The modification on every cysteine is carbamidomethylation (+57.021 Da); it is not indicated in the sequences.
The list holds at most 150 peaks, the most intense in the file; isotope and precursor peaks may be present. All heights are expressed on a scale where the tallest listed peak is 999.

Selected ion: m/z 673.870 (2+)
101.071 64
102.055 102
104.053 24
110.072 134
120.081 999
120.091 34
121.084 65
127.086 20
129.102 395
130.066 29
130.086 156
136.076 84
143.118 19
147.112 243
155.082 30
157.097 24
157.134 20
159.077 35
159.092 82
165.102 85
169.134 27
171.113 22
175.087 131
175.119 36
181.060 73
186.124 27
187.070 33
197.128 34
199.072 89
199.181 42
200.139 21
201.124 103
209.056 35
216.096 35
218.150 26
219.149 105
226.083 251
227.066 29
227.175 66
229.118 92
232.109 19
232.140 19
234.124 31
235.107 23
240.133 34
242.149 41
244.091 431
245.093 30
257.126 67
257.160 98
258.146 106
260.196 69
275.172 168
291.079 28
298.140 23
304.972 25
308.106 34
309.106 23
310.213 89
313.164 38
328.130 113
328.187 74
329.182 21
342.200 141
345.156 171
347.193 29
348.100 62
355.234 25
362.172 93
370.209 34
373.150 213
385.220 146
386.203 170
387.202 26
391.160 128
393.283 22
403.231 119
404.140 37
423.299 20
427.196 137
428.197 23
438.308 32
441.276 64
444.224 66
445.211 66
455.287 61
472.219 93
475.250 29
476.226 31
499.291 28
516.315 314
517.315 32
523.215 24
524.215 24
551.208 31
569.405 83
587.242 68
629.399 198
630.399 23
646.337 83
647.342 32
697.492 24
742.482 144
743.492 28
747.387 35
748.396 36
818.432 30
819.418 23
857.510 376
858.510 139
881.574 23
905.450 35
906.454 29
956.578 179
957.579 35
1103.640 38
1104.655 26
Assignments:
101.071,immonium Q
102.055,a1
120.081,immonium F
121.084,immonium F isotope
129.102,y1-H2O
130.086,y1-NH3
147.112,y1
199.181,int II-CO
201.124,int N[Deamidated]I-CO
216.096,a2
226.083,b2-H2O
227.066,b2-NH3
227.175,int II
229.118,int N[Deamidated]I
242.149,int LQ
244.091,b2
245.093,b2 isotope
257.126,int QQ
257.160,y2-H2O
258.146,y2-NH3
275.172,y2
328.187,int VN[Deamidated]I
342.200,int N[Deamidated]II
355.234,int ILQ
362.172,int FVN[Deamidated]
370.209,int LQQ
373.150,b3-H2O
385.220,y3-H2O
386.203,y3-NH3
387.202,y3-NH3 isotope
391.160,b3
403.231,y3
455.287,int N[Deamidated]IIL
472.219,b4-H2O
499.291,y4-NH3
516.315,y4
517.315,y4 isotope
587.242,b5-H2O
629.399,y5
630.399,y5 isotope
742.482,y6
743.492,y6 isotope
857.510,y7
858.510,y7 isotope
956.578,y8
957.579,y8 isotope
1103.640,y9
Top candidate: ENFVN[Deamidated]IILQQK - 99%
Elemental formula: C61H99N15O19; Backbone bonds with an ion: 9 of 10; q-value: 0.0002; From protein: Fibrinogen C-terminal domain-containing protein (DPMN_145470, A0A9D4F8G9); Taxon: Dreissena polymorpha; Order not shown by the fragments: E1-N2

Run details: Derived from Dreissena polymorpha. Protein cleavage by trypsin. The mass spectrometer was Q Exactive HF.